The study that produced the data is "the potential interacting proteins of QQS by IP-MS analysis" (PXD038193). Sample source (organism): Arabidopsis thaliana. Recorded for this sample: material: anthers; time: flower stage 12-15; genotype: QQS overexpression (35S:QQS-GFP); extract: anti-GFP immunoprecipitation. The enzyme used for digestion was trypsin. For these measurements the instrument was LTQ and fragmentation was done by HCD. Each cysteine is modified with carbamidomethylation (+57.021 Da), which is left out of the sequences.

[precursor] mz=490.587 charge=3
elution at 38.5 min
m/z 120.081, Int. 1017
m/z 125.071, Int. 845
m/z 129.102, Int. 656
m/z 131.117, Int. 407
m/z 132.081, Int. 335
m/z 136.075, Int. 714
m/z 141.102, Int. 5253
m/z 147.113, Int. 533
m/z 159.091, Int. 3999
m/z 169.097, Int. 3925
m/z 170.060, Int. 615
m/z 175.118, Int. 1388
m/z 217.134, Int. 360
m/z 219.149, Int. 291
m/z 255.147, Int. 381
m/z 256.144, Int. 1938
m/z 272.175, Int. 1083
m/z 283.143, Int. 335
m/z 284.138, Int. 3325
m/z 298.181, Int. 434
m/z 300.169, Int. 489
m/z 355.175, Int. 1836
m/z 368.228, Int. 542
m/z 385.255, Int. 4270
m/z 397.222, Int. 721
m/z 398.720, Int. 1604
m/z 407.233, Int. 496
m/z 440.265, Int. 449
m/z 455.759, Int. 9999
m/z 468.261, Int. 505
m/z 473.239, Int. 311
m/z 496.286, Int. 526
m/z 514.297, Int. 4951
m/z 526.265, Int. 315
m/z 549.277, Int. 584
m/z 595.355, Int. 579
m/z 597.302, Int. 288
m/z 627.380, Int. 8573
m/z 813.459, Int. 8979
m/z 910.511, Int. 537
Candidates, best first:
1. LCEPFLDPHLTK (toss-up)
Precursor neutral mass: 1468.739 Da
Labelled peaks: imm. F = 120.08 | y1-H2O = 129.10 | y1 = 147.11 | y5++ = 298.18 | y5 = 595.36
Another precursor seems to contribute: APWLEPLR, charge 2, m/z 491.28; its peaks: b2 = 169.10 | y1 = 175.12 | b3 = 355.18 | y3 = 385.26 | b4 = 468.26 | y4 = 514.30 | b5 = 597.30 | y5 = 627.38 | y6 = 813.46 | y7 = 910.51